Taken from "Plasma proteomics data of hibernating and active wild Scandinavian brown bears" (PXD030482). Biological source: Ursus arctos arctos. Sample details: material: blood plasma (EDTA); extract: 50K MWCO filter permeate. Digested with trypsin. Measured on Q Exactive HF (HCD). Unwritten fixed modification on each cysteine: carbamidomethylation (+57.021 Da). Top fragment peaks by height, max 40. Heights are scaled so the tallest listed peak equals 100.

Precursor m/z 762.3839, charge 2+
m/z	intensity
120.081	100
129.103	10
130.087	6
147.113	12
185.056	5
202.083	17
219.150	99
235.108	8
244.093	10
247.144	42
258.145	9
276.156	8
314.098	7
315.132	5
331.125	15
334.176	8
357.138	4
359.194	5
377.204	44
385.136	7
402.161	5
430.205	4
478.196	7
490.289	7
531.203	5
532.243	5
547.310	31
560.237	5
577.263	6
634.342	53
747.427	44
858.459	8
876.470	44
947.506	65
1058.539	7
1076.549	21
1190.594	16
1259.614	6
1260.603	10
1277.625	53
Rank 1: VFSNEAELSGITEK
Confidence: near certain, 99%
Modifications: none; Chemical formula: C66H106N16O25; Share of listed intensity explained: 96%; Bond coverage: 12 of 13; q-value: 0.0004; Observed mass: 1522.753 Da
Fragment annotation:
120.081 → immonium F
219.150 → a2
947.506 → y9
634.342 → y6
1277.625 → y12
747.427 → y7
876.470 → y8
377.204 → y3
247.144 → b2
547.310 → y5
1076.549 → y10
202.083 → internal SN
1190.594 → y11
331.125 → internal SNE
147.113 → y1
129.103 → y1-H2O
244.093 → internal NE
1260.603 → y12-NH3
258.145 → y2-H2O
858.459 → y8-H2O
235.108 → internal FS
334.176 → b3
276.156 → y2
1058.539 → y10-H2O
490.289 → y4
478.196 → internal FSNE
577.263 → b5
1259.614 → y12-H2O
130.087 → y1-NH3
315.132 → internal NEA
402.161 → internal SNEA
359.194 → y3-H2O
560.237 → b5-NH3
430.205 → b4-H2O